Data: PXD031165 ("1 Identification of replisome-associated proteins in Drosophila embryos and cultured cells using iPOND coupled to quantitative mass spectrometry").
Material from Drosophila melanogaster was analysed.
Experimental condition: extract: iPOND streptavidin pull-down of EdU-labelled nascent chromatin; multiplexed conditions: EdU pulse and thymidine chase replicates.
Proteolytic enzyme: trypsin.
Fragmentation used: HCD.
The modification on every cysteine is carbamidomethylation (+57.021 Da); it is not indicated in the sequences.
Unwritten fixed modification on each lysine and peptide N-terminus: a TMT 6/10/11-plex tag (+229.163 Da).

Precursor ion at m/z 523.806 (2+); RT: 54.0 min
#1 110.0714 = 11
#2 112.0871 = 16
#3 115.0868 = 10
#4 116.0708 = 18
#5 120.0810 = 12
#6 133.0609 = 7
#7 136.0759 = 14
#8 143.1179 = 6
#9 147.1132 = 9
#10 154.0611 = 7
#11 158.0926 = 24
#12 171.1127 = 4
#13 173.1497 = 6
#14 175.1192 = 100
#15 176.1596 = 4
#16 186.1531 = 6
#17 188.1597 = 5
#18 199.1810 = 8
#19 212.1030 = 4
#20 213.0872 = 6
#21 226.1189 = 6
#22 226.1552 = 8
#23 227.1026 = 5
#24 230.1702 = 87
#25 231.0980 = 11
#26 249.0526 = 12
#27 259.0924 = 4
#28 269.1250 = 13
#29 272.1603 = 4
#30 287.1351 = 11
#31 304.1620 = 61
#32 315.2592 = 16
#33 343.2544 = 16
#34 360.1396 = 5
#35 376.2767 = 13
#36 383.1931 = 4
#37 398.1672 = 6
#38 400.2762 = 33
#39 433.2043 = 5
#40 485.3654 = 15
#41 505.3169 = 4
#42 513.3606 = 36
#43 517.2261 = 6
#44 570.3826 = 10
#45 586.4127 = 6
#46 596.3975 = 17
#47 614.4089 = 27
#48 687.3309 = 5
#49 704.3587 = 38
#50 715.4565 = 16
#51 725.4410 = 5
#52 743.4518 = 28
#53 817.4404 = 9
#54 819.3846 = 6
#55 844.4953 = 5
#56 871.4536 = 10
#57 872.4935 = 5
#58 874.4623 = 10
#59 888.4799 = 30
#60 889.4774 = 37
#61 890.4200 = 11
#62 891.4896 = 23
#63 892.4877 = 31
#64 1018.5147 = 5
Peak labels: y1 at 175.1192; intact tag at 230.1702; y2 at 304.1620; y6 at 704.3587; b3 at 513.3606; b2 at 400.2762; b5 at 743.4518; b4 at 614.4089; y1-NH3 at 158.0926; b4-H2O at 596.3975; b1 at 343.2544; a5 at 715.4565; a1 at 315.2592; imm R-NH3 at 112.0871; a3 at 485.3654; y2-NH3 at 287.1351; internal TE at 231.0980; y4-NH3 at 517.2261; a4 at 586.4127; internal TE-H2O at 213.0872; internal GL-CO at 143.1179; b6 at 872.4935; y3 at 433.2043; a6 at 844.4953; b5-H2O at 725.4410; internal TEE at 360.1396; y6-NH3 at 687.3309; internal GL at 171.1127; internal GLT at 272.1603; internal EE at 259.0924
Candidate sequences:
* IGLTEER 99%
Mods: only the fixed ones
Intensity explained: 62%
Bonds covered: 6 of 6
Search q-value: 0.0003
Source protein: Threonylcarbamoyl-AMP synthase (Tcs1, Q8SYJ9)
Position in protein: 200-206
Measured neutral mass: 1045.597 Da
Order taken from the database: none